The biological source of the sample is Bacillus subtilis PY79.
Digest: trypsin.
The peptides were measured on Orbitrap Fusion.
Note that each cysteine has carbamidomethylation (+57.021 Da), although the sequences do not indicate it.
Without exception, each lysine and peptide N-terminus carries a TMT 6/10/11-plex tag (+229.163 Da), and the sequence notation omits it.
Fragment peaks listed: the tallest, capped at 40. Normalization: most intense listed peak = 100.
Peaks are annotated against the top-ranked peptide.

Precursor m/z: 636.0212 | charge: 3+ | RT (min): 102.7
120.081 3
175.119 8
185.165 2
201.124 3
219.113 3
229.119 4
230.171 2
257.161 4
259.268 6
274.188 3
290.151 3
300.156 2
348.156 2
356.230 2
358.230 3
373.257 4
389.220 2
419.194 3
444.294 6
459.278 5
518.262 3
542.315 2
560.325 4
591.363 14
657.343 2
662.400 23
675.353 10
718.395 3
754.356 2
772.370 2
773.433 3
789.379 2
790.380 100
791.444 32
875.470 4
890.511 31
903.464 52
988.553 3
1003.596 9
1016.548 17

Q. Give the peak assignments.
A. 175.119 -> y1+, 274.188 -> y2+, 373.257 -> y3+, 444.294 -> y4+, 591.363 -> y5+, 662.400 -> y6+, 791.444 -> y7+, 890.511 -> y8+, 1003.596 -> y9+, 358.230 -> b2+, 459.278 -> b3+, 560.325 -> b4+, 675.353 -> b5+, 790.380 -> b6+, 903.464 -> b7+, 1016.548 -> b8+, 257.161 -> y2-NH3+, 356.230 -> y3-NH3+, 773.433 -> y7-H2O+, 542.315 -> b4-H2O+, 657.343 -> b5-H2O+, 772.370 -> b6-H2O+, 875.470 -> a7+, 988.553 -> a8+, 201.124 -> int. DL-CO, 219.113 -> int. AF, 229.119 -> int. DL, 290.151 -> int. AFA, 300.156 -> int. VEA, 348.156 -> int. EAF, 389.220 -> int. AFAV, 419.194 -> int. EAFA, 120.081 -> imm. F, 230.171 -> tag ion

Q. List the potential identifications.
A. GATTDDLLVEAFAVVR [near certain, 99%]

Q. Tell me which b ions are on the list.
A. b2, b3, b4, b5, b6, b7 and b8.

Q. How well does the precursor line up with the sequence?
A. The theoretical m/z is 636.0210, which gives an error of +0.4 ppm.